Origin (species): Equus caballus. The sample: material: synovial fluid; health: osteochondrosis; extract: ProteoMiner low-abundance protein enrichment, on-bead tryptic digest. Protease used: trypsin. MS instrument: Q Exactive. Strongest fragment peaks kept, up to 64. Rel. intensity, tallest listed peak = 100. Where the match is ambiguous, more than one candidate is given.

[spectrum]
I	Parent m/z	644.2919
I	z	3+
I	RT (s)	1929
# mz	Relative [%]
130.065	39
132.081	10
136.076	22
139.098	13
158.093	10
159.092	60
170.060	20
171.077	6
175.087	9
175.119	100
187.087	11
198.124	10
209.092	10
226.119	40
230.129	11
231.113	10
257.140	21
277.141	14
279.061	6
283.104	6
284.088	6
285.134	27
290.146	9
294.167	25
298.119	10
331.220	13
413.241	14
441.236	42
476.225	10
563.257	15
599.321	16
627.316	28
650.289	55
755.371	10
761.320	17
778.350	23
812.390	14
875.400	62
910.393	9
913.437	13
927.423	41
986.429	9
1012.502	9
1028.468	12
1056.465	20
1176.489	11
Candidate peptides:
- RHFWQGDEPQSSWDR [0.99]
Calculated mass: 1929.8507 Da
Precursor error: +1.7 ppm
Cleavages seen: 13 of 14
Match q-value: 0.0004
Protein match: Apolipoprotein A-I (APOA1, A0A9L0RR06)
Protein positions: 19-33
Precursor neutral mass: 1929.854 Da
Residues whose order the peaks leave open: R1-H2
Assigned peaks:
y1-17: 158.093
imm(W): 159.092
y1: 175.119
int PQ-28: 198.124
int PQ: 226.119
int HF-28: 257.140
b2-17: 277.141
int HF: 285.134
y2: 290.146
b2: 294.167
a3: 413.241
b3: 441.236
y3: 476.225
y4: 563.257
a4: 599.321
b4: 627.316
y5: 650.289
b5: 755.371
y6-17: 761.320
y6: 778.350
b6: 812.390
y7: 875.400
b7-17: 910.393
b7: 927.423
y8-18: 986.429
a8: 1028.468
b8: 1056.465
y10: 1176.489